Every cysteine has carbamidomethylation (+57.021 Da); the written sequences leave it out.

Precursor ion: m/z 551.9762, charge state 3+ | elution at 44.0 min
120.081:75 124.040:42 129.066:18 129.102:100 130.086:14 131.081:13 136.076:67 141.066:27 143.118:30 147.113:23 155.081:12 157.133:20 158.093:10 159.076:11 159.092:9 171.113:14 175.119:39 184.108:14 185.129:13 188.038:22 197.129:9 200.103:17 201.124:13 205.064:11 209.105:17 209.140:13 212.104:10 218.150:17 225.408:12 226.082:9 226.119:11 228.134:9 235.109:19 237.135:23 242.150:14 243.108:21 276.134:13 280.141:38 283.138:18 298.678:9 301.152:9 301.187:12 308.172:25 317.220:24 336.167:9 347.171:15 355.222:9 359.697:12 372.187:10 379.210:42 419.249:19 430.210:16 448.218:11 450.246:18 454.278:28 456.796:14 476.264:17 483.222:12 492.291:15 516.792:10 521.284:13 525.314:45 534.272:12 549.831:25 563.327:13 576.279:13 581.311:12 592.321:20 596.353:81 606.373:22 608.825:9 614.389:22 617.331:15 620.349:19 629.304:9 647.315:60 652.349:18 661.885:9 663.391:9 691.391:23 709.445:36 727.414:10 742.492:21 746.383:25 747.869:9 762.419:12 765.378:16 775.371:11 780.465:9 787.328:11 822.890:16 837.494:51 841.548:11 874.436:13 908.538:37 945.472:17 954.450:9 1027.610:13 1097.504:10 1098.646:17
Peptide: GDKFQAVAGALAAHVAK, probability 0.99
Mods: none; Theoretical neutral mass: 1652.8998 Da; Share of listed intensity explained: 47%; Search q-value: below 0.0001; Precursor neutral mass: 1652.907 Da
Peak labels:
- immonium F, 120.08
- y1-H2O, 129.10
- y1-NH3, 130.09
- y1, 147.11
- int AGA, 200.10
- y2-NH3, 201.12
- y2, 218.15
- int VAG, 228.13
- int AVA, 242.15
- int AAH, 280.14
- b3-H2O, 283.14
- y6^2, 298.68
- b3, 301.15
- int AHV, 308.17
- y3, 317.22
- int FQA, 347.17
- y7^2, 355.22
- int AAHV, 379.21
- y9^2, 419.25
- b4-H2O, 430.21
- b4, 448.22
- y4, 454.28
- y5, 525.31
- b5, 576.28
- y6, 596.35
- b6-H2O, 629.30
- b6, 647.32
- y7, 709.45
- b7, 746.38
- y8, 780.47
- y9, 837.49
- b9, 874.44
- y10, 908.54
- b10, 945.47

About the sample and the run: Origin (species): Streptomyces peucetius subsp. caesius. Protease: trypsin. MS/MS on Q Exactive HF, fragmentation by HCD.